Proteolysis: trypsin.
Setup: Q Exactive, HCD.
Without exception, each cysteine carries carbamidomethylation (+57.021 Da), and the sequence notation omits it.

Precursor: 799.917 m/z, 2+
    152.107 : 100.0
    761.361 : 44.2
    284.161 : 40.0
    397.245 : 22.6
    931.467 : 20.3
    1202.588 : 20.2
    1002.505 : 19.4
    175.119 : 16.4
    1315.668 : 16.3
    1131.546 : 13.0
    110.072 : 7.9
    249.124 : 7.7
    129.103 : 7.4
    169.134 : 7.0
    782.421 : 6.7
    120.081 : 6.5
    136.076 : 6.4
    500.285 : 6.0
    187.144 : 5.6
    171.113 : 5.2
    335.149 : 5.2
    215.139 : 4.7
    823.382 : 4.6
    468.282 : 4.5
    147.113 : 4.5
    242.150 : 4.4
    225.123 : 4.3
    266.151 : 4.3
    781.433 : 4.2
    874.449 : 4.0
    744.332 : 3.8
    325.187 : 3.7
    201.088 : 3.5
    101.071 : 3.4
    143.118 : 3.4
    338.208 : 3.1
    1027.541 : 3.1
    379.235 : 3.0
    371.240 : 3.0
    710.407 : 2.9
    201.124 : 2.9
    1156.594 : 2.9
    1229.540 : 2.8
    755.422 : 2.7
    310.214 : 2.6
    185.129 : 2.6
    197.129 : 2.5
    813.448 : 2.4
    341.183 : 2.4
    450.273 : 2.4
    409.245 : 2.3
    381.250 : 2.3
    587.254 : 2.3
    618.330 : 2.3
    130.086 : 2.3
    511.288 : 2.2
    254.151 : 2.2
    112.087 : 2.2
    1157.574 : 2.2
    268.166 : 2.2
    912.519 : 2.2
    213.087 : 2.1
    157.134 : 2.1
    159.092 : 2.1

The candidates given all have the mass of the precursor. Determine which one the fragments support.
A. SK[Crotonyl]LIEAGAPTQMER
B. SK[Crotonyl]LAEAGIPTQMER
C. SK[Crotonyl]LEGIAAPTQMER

It's B: SK[Crotonyl]LAEAGIPTQMER. Tally of matched b and y ions: 7 for A, 11 for B and 6 for C.

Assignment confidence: fairly confident, 90%
Matched peaks:
mz,ion
175.119,y1
761.361,y6
874.449,y7
931.467,y8
1002.505,y9
1131.546,y10
1202.588,y11
1315.668,y12
284.161,b2
397.245,b3
468.282,b4
744.332,y6-NH3
266.151,b2-H2O
379.235,b3-H2O
450.273,b4-H2O
143.118,internal GI-CO
157.134,internal LA-CO
171.113,internal GI
185.129,internal LA
201.088,internal AE
242.150,internal AGI
268.166,internal GIP
310.214,internal K[Crotonyl]L
381.250,internal K[Crotonyl]LA
587.254,internal PTQME
101.071,Imm-Q
112.087,Imm-R-NH3